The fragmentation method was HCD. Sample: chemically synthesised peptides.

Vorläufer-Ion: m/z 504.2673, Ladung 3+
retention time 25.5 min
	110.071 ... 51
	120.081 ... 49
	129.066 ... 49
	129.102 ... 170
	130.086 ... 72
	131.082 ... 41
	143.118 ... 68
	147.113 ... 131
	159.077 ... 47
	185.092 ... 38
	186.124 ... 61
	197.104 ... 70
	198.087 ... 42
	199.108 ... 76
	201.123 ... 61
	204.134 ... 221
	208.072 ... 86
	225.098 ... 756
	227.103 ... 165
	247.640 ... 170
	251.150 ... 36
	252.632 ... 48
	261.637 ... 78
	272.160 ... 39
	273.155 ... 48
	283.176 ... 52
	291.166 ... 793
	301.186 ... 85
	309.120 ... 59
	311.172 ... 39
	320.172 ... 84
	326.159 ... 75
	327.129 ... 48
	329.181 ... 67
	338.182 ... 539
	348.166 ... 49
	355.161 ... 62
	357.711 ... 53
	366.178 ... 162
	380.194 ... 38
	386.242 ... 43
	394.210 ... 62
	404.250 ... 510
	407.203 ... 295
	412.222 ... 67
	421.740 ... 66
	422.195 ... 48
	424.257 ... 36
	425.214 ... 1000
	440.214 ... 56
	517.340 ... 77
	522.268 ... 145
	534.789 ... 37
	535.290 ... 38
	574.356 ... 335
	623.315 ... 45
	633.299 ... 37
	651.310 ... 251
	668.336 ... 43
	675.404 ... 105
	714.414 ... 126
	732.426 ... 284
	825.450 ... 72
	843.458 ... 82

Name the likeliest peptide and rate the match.
SHLSPEQGTGIISGK [0.99]

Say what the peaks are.
425.214 = b4, 291.166 = y3, 225.098 = b2, 338.182 = b3, 404.250 = y4, 574.356 = y6, 407.203 = b4-H2O, 732.426 = y8, 651.310 = b6, 204.134 = y2, 129.102 = y1-H2O, 227.103 = int(PE), 522.268 = b5, 147.113 = y1, 714.414 = y8-H2O, 675.404 = y7, 320.172 = b3-H2O, 843.458 = y9-NH3, 261.637 = b5²⁺, 199.108 = int(PE-CO), 326.159 = b6²⁺, 130.086 = y1-NH3, 197.104 = a2, 329.181 = int(GTGI), 421.740 = y9-H2O²⁺, 355.161 = int(PEQ), 201.123 = int(LS), 186.124 = y2-H2O, 357.711 = y8-H2O²⁺, 110.071 = imm H, 273.155 = y3-H2O, 252.632 = b5-H2O²⁺, 159.077 = int(GT), 623.315 = a6, 386.242 = y4-H2O, 131.082 = int(GT-CO), 272.160 = int(TGI), 185.092 = int(SP), 535.290 = y11-H2O²⁺+i, 534.789 = y11-H2O²⁺, 633.299 = b6-H2O, 251.150 = int(HL)